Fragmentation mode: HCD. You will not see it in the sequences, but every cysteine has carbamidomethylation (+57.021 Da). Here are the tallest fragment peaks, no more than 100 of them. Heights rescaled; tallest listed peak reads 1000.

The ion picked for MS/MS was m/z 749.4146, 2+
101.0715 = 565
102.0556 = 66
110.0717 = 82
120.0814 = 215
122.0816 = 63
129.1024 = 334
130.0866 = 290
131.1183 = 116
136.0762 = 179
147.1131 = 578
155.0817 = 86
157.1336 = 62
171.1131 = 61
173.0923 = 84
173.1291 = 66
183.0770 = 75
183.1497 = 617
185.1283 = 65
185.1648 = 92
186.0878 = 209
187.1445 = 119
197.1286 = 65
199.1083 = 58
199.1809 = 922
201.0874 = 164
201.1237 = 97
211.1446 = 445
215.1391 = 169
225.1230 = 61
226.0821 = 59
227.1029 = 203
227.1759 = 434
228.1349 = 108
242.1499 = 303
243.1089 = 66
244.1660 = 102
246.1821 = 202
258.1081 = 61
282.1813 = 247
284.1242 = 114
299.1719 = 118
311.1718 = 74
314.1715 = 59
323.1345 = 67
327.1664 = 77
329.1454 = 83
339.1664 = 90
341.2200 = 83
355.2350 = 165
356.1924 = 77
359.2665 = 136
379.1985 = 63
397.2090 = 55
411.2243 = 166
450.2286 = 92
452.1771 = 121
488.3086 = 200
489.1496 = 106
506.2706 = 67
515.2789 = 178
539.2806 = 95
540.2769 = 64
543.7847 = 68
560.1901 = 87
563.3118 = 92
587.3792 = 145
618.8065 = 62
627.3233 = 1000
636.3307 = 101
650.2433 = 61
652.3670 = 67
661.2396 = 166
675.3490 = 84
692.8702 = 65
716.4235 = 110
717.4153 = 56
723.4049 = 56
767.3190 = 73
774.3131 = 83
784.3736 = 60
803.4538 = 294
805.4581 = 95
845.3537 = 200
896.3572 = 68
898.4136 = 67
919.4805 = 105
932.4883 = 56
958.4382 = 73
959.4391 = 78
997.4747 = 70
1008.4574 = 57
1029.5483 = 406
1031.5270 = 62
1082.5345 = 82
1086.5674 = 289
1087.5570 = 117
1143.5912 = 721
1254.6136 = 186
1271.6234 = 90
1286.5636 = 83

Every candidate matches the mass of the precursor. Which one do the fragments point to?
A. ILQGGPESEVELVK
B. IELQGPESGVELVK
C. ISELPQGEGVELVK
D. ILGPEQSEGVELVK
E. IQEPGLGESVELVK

Candidate A: ILQGGPESEVELVK. Matched b and y ions: 17 for A, 6 for B, 7 for C, 9 for D and 8 for E.

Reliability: 99%
Annotated peaks: 147.1131 y1, 246.1821 y2, 359.2665 y3, 488.3086 y4, 587.3792 y5, 716.4235 y6, 803.4538 y7, 932.4883 y8, 1029.5483 y9, 515.2789 y9++, 1086.5674 y10, 543.7847 y10++, 1143.5912 y11, 636.3307 y12++, 692.8702 y13++, 227.1759 b2, 355.2350 b3, 129.1024 y1-H2O, 130.0866 y1-NH3, 506.2706 y9-H2O++, 1254.6136 y12-NH3, 627.3233 y12-H2O++, 199.1809 a2, 155.0817 GP internal, 186.0878 QG internal, 199.1083 PE-CO internal, 227.1029 PE internal, 242.1499 LQ internal, 243.1089 QGG internal, 284.1242 GPE internal, 299.1719 LQG internal, 356.1924 LQGG internal, 101.0715 imm Q, 102.0556 imm E